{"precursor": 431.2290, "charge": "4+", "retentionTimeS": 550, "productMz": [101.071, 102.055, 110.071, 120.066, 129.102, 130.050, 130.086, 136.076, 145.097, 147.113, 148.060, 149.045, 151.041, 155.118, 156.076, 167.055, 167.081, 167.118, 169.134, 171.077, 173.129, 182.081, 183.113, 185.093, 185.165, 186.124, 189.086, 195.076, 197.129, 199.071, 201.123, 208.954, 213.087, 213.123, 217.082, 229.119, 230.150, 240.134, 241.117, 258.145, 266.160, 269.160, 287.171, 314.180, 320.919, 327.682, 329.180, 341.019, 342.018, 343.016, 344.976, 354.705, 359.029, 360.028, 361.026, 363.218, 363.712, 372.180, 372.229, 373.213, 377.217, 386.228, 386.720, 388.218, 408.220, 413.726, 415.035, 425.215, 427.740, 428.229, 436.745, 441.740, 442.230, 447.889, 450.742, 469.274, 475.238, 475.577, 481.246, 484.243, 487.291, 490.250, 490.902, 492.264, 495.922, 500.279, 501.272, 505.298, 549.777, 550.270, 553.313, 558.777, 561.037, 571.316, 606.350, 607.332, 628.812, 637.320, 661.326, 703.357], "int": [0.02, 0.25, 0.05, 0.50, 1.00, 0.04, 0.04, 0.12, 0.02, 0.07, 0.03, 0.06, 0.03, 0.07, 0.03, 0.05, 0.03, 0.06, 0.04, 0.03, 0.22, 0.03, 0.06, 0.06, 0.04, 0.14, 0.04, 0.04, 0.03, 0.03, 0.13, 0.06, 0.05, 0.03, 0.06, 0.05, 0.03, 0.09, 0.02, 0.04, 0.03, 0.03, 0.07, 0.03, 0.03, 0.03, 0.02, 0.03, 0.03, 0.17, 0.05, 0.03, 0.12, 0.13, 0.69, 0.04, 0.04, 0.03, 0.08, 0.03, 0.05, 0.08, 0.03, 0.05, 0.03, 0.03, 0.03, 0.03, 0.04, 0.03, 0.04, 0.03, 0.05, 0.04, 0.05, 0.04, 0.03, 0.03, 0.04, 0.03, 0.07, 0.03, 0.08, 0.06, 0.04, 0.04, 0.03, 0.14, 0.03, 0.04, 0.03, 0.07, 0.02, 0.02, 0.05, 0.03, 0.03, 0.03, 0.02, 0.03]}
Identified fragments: y1 +T (120.066), y5 (505.298), y6 +T (606.350), b2 +KE (258.145), b5 +GGK (500.279), b6 +A (571.316), b8(2+) +TV (386.228), b9(2+) +E (450.742), b10(2+) +T (501.272), b11(2+) +D (558.777), y1-18 (102.055), y2-18 (201.123), y5-18 (487.291), y7-18 (703.357), b2-18 (240.134), b2-17 (241.117), b6-18 (553.313), b7-18(2+) (327.682), b8-18(2+) (377.217), b9-18(2+) (441.740), b9-17(2+) (442.230), b10-18(2+) (492.264), b11-18(2+) (549.777), b11-17(2+) (550.270), b13-18(2+) (628.812), a2 (230.150), a3 (287.171), int. GGKA (314.180), int. TGKT (388.218)
Proposed sequence: KEGGKATVETDTGKTVT [almost certain, 99%]
Molecular formula: C71H124N20O29 | Theoretical neutral mass: 1720.8843 Da | Precursor error: +1.5 ppm | Order not fixed by the main ion series: K1-E2, G3-K5, T7-V8, G13-V16

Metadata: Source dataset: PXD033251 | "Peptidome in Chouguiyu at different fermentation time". The origin of the sample is Siniperca chuatsi. The study profiles the peptidome of Chouguiyu, a traditional fermented mandarin fish, after 0, 4 and 8 days of fermentation, with three samples per time point. It aims to identify ACE inhibitory peptides, their precursor proteins, and the microbes whose proteases may form them. Recorded for this sample: material: fermented fish (Chouguiyu); treatment: spontaneous fermentation; time: 8 days fermentation; extract: peptide extract (0.01 M HCl, ethanol deproteinised). Data were acquired on peptides that had not been treated with a protease. MS/MS on Q Exactive HF, fragmentation by HCD.